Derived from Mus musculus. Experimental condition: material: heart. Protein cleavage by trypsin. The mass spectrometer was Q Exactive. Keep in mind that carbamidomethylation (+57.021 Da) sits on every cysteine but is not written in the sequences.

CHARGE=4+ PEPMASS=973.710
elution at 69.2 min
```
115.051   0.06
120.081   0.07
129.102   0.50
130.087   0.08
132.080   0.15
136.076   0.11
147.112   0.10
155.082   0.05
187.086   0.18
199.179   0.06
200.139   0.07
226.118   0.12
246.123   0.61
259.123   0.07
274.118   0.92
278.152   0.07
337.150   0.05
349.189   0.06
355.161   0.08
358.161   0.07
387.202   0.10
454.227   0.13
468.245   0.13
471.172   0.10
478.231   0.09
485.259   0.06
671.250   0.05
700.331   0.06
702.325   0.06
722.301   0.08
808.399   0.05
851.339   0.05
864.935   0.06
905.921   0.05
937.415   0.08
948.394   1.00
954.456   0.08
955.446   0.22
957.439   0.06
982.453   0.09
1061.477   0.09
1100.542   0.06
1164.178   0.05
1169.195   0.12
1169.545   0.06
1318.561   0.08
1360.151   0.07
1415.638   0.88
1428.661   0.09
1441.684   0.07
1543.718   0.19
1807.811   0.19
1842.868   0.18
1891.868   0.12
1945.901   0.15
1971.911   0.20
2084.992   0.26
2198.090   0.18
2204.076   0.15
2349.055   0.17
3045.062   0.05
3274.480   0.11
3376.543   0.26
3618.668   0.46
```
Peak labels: 147.112 (y1) | 278.152 (y2) | 349.189 (y3) | 478.231 (y4) | 722.301 (y6) | 851.339 (y7) | 948.394 (y8) | 1061.477 (y9) | 1318.561 (y12) | 1415.638 (y13) | 1543.718 (y14) | 1842.868 (y17) | 1971.911 (y18) | 2084.992 (y19) | 2198.090 (y20) | 3376.543 (y29) | 1169.195 (y30^3) | 3618.668 (y31) | 274.118 (b2) | 387.202 (b3) | 1807.811 (b14) | 2349.055 (b19) | 129.102 (y1-H2O) | 130.087 (y1-NH3) | 246.123 (a2) | 155.082 (internal PG) | 200.139 (internal AK) | 226.118 (internal PGA) | 355.161 (internal PGAE) | 358.161 (internal IED) | 468.245 (internal PGAEL) | 471.172 (internal PEED) | 671.250 (internal PEEDEA) | 120.081 (immonium F) | 136.076 (immonium Y)
Proposed sequence: SWIETEEHYFEDKLIEDLAKPGAELPEEDEAMK (confidence 99%)
Calculated mass: 3890.8084 Da; Organism: Mus musculus; Neutral mass: 3890.811 Da; Order taken from the database: S1-W2, T5-K13, D17-A19, G22-E24, E28-D29